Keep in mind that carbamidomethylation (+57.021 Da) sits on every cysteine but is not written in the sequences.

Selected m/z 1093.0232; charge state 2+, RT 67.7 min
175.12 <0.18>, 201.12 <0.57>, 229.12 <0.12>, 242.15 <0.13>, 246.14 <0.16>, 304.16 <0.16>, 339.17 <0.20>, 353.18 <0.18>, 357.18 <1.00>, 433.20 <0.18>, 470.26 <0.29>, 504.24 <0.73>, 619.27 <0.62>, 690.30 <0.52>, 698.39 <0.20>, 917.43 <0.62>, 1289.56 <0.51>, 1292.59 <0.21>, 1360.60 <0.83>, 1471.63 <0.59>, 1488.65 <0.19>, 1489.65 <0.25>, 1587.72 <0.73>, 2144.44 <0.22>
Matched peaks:
* 175.12 = y1 +R
* 304.16 = y2 +E
* 433.20 = y3 +E
* 504.24 = y4 +A
* 619.27 = y5 +D
* 690.30 = y6 +A
* 917.43 = y8 +NL
* 1289.56 = y11 +EQD
* 1360.60 = y12 +A
* 1488.65 = y13 +Q
* 1587.72 = y14 +V
* 229.12 = b2 +DL
* 357.18 = b3 +Q
* 470.26 = b4 +L
* 1471.63 = y13-NH3
* 339.17 = b3-H2O
* 201.12 = a2
* 242.15 = internal LQ
* 1489.65 = y13 isotope
Assignment: DLQLQVQAEQDNLADAEER
Match confidence: confident
PTMs: none
Precursor error: +1.1 ppm
Explained intensity: 90%
Backbone bonds with an ion: 14 of 18
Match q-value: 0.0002
Protein match: Myosin-7 (Myh7, Q91Z83)
Organism: Mus musculus
Order taken from the database: D1-L2, E9-D11, N12-L13

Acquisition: In terms of species, the sample is from Mus musculus. The protease here was trypsin. For these measurements the instrument was Q Exactive.